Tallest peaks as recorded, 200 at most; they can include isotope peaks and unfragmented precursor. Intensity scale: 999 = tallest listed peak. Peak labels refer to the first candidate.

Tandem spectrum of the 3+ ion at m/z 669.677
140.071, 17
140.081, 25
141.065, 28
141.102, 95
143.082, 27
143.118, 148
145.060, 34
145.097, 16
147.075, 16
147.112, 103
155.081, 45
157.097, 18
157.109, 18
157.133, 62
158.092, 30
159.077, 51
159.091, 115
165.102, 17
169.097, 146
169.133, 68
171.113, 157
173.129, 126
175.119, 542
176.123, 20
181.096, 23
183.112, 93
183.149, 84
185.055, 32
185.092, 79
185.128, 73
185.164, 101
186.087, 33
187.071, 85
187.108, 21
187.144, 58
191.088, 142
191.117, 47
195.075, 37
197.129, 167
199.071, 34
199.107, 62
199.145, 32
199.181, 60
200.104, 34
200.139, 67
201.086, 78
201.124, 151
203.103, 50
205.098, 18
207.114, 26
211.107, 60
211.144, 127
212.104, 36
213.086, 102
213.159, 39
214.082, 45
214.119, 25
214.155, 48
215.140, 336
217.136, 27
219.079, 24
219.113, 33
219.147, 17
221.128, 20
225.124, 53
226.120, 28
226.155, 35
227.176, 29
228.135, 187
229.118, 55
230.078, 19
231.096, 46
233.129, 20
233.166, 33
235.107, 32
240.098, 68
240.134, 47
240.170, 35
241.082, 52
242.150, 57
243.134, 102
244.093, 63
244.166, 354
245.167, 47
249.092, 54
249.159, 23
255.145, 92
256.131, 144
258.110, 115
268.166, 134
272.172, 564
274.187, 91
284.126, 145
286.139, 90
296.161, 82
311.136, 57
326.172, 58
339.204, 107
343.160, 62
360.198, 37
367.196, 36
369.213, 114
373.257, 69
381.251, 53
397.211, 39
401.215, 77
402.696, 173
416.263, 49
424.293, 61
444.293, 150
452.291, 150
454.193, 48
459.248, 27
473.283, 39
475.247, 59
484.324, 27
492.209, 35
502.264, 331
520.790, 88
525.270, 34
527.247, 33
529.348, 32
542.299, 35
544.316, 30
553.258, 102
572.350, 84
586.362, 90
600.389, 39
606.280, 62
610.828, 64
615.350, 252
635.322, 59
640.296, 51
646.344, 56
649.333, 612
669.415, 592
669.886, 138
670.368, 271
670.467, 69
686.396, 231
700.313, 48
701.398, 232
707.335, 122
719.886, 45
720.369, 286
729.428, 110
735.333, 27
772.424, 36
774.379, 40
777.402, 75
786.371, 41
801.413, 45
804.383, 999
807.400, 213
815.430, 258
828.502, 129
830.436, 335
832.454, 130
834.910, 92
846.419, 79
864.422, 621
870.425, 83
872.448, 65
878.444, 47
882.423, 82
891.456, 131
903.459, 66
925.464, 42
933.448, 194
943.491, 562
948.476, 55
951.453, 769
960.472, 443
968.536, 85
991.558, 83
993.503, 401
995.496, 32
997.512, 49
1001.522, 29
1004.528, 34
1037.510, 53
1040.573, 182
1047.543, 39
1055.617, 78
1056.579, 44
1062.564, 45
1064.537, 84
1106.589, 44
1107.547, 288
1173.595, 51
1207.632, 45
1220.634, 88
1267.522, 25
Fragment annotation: y1 +R = 175.12; y2 +P = 272.17; y3 +E = 401.22; y4 +T = 502.26; y5 +F = 649.33; y6 +A = 720.37; y7 +S = 807.40; y8 +G = 864.42; y9 +S = 951.45; y10 +L = 1064.54; y15(2+) = 834.91; b2 +AP = 169.10; b4 +LG = 339.20; b5 +L = 452.29; b6 +Y = 615.35; b8 +AE = 815.43; b9 +Q = 943.49; b10 +L = 1056.58; y1-H2O = 157.11; y1-NH3 = 158.09; y2-NH3 = 255.15; y8-H2O = 846.42; y9-H2O = 933.45; a2 = 141.10; a5 = 424.29; internal PLG = 268.17; internal PLGL = 381.25; internal YAEQ = 492.21; internal PLGLY = 544.32; y1 iso1 = 176.12
Sequence: APLGLYAEQLSGSAFTEPR
How sure: 99%
Chemical formula: C90H139N23O29 | Theoretical neutral mass: 2006.0109 Da | Intensity explained: 32% | Backbone bonds with an ion: 15 of 18 | Organism: Streptomyces rimosus | Neutral mass: 2006.009 Da

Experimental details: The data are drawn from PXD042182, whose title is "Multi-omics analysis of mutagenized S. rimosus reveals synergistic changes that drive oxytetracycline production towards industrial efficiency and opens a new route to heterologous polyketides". The sample material stems from Streptomyces rimosus subsp. rimosus. Experimental condition: material: cells. The digestion used trypsin. What were the spectra measured on? Q Exactive HF. Where isotope peaks gave a fragment's charge, it was converted to its singly charged m/z.